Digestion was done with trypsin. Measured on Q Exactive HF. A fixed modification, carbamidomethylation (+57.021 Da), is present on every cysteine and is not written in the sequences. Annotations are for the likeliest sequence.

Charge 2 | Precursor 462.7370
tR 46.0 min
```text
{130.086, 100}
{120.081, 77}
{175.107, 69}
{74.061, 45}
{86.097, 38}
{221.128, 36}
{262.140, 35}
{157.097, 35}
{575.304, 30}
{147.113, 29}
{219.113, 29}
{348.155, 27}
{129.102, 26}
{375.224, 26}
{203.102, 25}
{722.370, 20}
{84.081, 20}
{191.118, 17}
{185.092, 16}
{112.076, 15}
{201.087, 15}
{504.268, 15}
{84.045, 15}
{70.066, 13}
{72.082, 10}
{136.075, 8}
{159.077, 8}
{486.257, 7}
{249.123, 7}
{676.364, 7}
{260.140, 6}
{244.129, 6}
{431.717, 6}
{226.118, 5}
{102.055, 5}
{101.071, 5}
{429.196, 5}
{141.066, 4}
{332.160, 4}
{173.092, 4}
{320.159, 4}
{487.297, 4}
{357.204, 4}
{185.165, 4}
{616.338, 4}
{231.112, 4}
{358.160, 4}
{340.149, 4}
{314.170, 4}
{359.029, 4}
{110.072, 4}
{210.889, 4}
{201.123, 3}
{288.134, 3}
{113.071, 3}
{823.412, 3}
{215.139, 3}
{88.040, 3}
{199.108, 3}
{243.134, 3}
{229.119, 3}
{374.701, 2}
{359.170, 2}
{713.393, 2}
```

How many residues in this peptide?
The peptide is 8 residues long.

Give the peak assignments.
147.113 -> y1 +K; 262.140 -> y2 +D; 375.224 -> y3 +L; 504.268 -> y4 +E; 575.304 -> y5 +A; 722.370 -> y6 +F; 823.412 -> y7 +T; 203.102 -> b2 +TT; 129.102 -> y1-H2O; 130.086 -> y1-NH3; 244.129 -> y2-H2O; 486.257 -> y4-H2O; 185.092 -> b2-H2O; 332.160 -> b3-H2O; 74.061 -> a1; 175.107 -> a2; 173.092 -> internal-AE-CO; 191.118 -> internal-FA-CO; 201.087 -> internal-AE; 201.123 -> internal-LD-CO; 215.139 -> internal-EL-CO; 219.113 -> internal-FA; 221.128 -> internal-TF-CO; 229.119 -> internal-LD; 231.112 -> internal-TF-H2O; 243.134 -> internal-EL; 249.123 -> internal-TF; 314.170 -> internal-AEL; 320.159 -> internal-TFA; 340.149 -> internal-ELD-H2O; 348.155 -> internal-FAE; 358.160 -> internal-ELD; 429.196 -> internal-AELD; 84.045 -> imm E-H2O; 84.081 -> imm K-NH3; 86.097 -> imm L/I; 88.040 -> imm D; 102.055 -> imm E; 120.081 -> imm F

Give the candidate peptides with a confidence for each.
TTFAELDK [99%]

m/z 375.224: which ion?
At m/z 375.224 the ion is y3, which denotes the last 3 residues (LDK), charge 1+.

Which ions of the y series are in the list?
y1, y2, y3, y4, y5, y6 and y7.

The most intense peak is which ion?
m/z 130.086 corresponds to y1-NH3, i.e. the last residue (K), charge 1+ after loss of ammonia.